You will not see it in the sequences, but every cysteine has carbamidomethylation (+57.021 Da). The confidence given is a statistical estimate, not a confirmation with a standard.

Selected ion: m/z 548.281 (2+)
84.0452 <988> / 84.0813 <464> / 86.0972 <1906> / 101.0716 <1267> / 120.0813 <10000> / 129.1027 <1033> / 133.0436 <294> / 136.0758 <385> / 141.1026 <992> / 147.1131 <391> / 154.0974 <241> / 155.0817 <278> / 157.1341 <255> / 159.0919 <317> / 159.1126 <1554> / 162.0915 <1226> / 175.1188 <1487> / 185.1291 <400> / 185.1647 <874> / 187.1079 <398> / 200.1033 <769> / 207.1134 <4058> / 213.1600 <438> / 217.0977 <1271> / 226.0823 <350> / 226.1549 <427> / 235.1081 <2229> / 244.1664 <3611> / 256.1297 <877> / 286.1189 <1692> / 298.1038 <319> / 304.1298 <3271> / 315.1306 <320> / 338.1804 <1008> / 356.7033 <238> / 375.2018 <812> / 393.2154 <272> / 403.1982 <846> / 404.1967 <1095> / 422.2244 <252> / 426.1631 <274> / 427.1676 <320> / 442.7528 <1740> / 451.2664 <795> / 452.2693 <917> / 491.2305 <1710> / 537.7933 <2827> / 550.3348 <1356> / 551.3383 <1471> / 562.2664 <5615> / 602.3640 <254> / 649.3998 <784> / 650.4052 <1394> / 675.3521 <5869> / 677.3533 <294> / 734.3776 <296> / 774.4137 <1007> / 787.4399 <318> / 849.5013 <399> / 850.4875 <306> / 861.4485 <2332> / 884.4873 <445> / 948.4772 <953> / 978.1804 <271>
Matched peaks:
147.11 y1 +K
244.17 y2 +P
404.20 y3 +C
491.23 y4 +S
562.27 y5 +A
675.35 y6 +L
338.18 y6(2+)
774.41 y7 +V
861.45 y8 +S
948.48 y9 +S
235.11 b2 +FS
129.10 y1-H2O
226.15 y2-H2O
422.22 y8-H2O(2+)
217.10 b2-H2O
304.13 b3-H2O
403.20 b4-H2O
207.11 a2
157.13 int. LA-CO
159.11 int. SV-CO
185.13 int. LA
185.16 int. VL-CO
187.11 int. SV
213.16 int. VL
84.08 K-NH3 immonium
86.10 L/I immonium
120.08 F immonium
133.04 C(cam) immonium
Candidates:
1) FSSVLASCPK	99%
Modifications: only the fixed ones | Molecular formula: C48H78N12O15S | Intensity explained: 66% | Source protein: Transcription factor A, mitochondrial (TFAM, Q00059) | Protein positions: 42-51

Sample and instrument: The sample was obtained from Homo sapiens. Sample details: treatment: SP1 motif DNA; method: label-free; reduction/alkylation: DTT and iodoacetamide. The fragmentation method was HCD.